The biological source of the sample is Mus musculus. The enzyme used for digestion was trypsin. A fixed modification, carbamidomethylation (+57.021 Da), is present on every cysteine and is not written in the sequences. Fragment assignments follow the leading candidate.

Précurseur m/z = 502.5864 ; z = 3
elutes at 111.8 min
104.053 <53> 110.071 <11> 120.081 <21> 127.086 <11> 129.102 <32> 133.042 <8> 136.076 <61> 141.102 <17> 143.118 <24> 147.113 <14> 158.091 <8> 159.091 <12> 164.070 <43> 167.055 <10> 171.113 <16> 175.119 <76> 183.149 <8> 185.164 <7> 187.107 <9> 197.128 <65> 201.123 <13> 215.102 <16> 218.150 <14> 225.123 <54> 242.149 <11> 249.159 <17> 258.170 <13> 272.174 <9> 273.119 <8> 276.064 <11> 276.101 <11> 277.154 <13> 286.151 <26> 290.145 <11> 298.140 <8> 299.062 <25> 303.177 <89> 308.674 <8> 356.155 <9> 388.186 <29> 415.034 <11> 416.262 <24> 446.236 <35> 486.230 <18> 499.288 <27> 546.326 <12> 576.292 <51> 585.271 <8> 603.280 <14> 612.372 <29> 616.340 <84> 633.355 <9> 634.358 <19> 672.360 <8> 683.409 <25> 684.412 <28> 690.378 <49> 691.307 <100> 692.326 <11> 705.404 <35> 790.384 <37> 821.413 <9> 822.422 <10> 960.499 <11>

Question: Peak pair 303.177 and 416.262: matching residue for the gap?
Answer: With a residue mass of 113.084, leucine or isoleucine (L/I) matches the gap of 113.085.

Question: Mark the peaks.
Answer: 175.119 = y1 +R; 303.177 = y2 +Q; 416.262 = y3 +I; 576.292 = y4 +C; 790.384 = y6 +VD; 960.499 = y8 +GL; 215.102 = b2 +VD; 603.280 = b6; 158.091 = y1-NH3; 286.151 = y2-NH3; 585.271 = b6-H2O; 187.107 = a2; 276.101 = internal SMG; 104.053 = imm. M; 133.042 = imm. C(cam)

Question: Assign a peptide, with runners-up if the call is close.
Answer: {"VDISMGLVDCIQR": "very strong"}
Looks chimeric with: KAEIGIAMGSGTAVAK (3+), giving 147.113 = y1; 218.150 = y2; 499.288 = b5; 546.326 = y6; 612.372 = b6; 633.355 = y7; 683.409 = b7; 690.378 = y8; 821.413 = y9